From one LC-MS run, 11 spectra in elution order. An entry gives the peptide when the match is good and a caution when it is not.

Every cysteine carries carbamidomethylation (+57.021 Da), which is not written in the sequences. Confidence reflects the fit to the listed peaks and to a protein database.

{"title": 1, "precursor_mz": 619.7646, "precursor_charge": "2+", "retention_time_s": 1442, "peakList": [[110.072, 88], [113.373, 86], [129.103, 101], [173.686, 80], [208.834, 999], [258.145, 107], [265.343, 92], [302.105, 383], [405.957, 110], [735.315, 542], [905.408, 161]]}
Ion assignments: y6 735.315, y8 905.408, y2-NH3 258.145, y1-H2O 129.103
Likeliest peptide: GEM(+15.99)GLSEEDQK
Estimated probability: 60%
Alternative assignments: another sequence or form, 40%

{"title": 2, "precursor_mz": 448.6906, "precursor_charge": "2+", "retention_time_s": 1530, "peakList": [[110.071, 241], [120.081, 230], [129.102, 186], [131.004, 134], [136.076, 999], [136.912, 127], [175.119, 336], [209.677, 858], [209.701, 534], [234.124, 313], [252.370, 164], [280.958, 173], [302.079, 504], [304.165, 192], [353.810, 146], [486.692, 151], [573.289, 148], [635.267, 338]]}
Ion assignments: y5 635.267, y1 175.119, a2 234.124, F immonium 120.081, y2 304.165
Likeliest peptide: NFSEDER
Estimated probability: 60%
Alternative assignments: another sequence or form, 40%

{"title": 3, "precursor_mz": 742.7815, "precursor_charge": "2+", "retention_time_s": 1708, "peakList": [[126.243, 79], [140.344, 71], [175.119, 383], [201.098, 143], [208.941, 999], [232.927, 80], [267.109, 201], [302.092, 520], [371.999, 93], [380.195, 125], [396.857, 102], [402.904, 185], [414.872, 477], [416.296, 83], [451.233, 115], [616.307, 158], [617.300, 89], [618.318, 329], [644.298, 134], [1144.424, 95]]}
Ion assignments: none
Likeliest peptide: unidentified

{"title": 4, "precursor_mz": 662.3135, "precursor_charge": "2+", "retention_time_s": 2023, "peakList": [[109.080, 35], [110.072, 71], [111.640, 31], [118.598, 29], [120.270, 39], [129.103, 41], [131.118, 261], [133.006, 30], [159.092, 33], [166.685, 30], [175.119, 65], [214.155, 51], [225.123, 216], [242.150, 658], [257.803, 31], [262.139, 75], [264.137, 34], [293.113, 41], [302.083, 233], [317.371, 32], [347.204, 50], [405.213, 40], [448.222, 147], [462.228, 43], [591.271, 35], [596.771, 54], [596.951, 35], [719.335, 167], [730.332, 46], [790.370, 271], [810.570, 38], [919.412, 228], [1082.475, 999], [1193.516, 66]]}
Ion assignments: y8 1082.475, b2 242.150, y7 919.412, b2-NH3 225.123, y9-NH3 1193.516, y1 175.119, a2 214.155, b3 405.213, W immonium 159.092
Likeliest peptide: IQYPSWVDCR
Estimated probability: 40%
Alternative assignments: another sequence or form, 60%

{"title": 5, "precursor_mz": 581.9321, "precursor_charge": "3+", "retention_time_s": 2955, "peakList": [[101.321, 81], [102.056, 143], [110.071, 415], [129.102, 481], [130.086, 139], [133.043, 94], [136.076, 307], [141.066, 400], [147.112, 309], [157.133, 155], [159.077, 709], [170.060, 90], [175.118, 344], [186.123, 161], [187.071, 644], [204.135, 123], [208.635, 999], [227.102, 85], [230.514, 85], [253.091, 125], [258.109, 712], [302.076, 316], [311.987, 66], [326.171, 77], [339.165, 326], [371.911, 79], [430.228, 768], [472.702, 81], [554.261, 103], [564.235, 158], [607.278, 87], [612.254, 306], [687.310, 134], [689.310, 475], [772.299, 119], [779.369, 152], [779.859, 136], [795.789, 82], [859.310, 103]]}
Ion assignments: y4 430.228, b3 258.109, a2 159.077, b2 187.071, y1-H2O 129.102, y7 689.310, H immonium 110.071, y1 147.112, y2-H2O 186.123, y15²⁺ 779.369, E immonium 102.056, y1-NH3 130.086, y13²⁺ 687.310, y2 204.135, internal PE 227.102
Likeliest peptide: GEAISSHELMGSDPEGK
Estimated probability: 90%
Alternative assignments: -
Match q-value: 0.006 | Residues whose order the peaks leave open: G1-E2, S5-M10, G11-D13, P14-E15

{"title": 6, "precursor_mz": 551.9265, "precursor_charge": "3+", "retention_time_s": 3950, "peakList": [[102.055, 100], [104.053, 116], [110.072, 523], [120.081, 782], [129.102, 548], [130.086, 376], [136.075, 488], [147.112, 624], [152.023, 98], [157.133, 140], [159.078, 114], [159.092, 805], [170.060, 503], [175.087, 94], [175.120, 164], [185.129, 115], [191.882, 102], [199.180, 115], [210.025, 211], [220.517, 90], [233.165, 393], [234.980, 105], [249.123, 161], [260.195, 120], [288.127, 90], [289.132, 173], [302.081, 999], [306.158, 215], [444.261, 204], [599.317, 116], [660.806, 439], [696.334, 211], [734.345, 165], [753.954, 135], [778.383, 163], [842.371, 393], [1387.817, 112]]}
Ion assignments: none
Likeliest peptide: unidentified

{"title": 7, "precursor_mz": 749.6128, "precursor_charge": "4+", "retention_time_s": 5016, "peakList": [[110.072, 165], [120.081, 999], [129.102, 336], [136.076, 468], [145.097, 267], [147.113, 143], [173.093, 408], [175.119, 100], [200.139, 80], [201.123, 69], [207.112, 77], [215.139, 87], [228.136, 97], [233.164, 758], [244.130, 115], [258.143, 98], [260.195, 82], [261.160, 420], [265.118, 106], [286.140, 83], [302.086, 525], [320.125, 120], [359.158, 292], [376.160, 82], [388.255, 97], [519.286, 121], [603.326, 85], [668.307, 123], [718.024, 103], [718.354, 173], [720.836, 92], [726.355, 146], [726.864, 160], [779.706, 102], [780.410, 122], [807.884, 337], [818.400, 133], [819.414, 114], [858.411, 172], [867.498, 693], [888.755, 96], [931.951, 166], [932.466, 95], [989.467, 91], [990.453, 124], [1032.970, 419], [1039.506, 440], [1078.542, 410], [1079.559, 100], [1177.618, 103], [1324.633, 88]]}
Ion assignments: F immonium 120.081, a2 233.164, Y immonium 136.076, b2 261.160, y18²⁺ 1032.970, y14²⁺ 807.884, y1-H2O 129.102, y15²⁺ 858.411, y16²⁺ 931.951, H immonium 110.072, y13²⁺ 726.355, y1 147.113, b8 818.400, internal TY 265.118, internal LGS 258.143, internal NI 228.136, y17²⁺ 989.467, internal NI-CO 200.139, internal IS 201.123
Likeliest peptide: FILGSGENISDFTYSENVSHAHICAVK
Estimated probability: 90%
Alternative assignments: -
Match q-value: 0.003 | Residues whose order the peaks leave open: F1-I2, L3-N8, S15-V26

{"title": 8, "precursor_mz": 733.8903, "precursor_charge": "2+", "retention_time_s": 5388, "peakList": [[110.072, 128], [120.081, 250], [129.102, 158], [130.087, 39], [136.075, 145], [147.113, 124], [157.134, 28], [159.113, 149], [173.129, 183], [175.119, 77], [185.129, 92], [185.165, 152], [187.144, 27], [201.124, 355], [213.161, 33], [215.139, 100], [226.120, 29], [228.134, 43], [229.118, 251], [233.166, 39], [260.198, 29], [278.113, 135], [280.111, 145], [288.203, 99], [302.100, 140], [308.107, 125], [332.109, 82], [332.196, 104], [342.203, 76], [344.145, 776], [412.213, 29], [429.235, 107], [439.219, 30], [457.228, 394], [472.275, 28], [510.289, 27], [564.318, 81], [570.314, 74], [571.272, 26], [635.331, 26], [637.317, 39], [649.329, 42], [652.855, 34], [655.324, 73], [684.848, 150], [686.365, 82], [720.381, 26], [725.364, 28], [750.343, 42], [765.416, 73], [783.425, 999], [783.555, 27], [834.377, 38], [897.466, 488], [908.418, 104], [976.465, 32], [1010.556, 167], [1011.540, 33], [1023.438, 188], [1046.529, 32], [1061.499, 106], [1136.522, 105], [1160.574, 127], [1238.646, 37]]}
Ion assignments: none
Likeliest peptide: not identified
Part of the spectrum fits: LAFLDSASEMDIR, charge 2, m/z 734.36; its peaks: y1 175.119, b2 185.129, y2 288.203, b3 332.196, y6 750.343, y8 908.418, y9 1023.438, y10 1136.522

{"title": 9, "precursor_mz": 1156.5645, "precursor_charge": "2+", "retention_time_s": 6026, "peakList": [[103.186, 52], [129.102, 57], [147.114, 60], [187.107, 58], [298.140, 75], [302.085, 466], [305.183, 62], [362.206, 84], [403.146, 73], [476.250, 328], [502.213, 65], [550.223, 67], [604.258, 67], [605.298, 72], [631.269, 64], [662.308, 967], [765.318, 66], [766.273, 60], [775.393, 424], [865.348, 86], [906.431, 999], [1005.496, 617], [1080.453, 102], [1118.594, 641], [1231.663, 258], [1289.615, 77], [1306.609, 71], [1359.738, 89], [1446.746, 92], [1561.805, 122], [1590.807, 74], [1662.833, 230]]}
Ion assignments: none
Likeliest peptide: unassigned
Part of the spectrum fits: VSEGEFTDSQIIVMLGENGTGK, charge 2, m/z 1156.06; its peaks: y1 147.114, b2 187.107, y3 305.183, y4 362.206, y5 476.250, b5 502.213, y7 662.308, y8 775.393, y9 906.431, y10 1005.496, b10 1080.453, y11 1118.594, y12 1231.663, b12 1306.609, y13 1359.738, y16 1662.833

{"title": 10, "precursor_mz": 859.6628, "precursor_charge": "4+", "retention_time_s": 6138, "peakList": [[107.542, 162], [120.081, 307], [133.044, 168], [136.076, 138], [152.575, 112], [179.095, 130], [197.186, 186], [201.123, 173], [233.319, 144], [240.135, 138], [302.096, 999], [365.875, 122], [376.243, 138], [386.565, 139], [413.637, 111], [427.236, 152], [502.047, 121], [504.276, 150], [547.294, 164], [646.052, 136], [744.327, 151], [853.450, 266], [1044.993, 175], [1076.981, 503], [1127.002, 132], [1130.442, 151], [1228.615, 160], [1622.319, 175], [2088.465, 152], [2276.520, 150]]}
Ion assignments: none
Likeliest peptide: no reliable match

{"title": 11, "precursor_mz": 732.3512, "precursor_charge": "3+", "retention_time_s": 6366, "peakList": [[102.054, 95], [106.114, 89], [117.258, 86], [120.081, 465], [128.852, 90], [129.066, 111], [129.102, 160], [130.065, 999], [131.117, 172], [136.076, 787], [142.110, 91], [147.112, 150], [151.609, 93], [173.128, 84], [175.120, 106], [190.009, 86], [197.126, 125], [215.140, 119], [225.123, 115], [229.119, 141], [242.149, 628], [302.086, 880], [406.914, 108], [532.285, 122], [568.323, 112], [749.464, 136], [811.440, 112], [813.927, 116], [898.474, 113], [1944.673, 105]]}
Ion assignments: none
Likeliest peptide: unassigned

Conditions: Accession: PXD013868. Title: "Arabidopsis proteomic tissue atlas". The sample material stems from Arabidopsis thaliana. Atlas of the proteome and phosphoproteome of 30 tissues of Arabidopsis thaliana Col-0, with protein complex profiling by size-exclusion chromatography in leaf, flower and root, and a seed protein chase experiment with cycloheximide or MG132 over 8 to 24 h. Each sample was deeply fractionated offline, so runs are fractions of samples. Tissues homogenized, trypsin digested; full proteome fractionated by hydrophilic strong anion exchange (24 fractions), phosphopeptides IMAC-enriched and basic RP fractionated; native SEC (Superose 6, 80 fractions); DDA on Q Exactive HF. Sample conditions: strain: Columbia-0; genotype: wild type. Proteins were proteolysed with trypsin. The mass spectrometer used was Q Exactive HF, with HCD as the fragmentation method.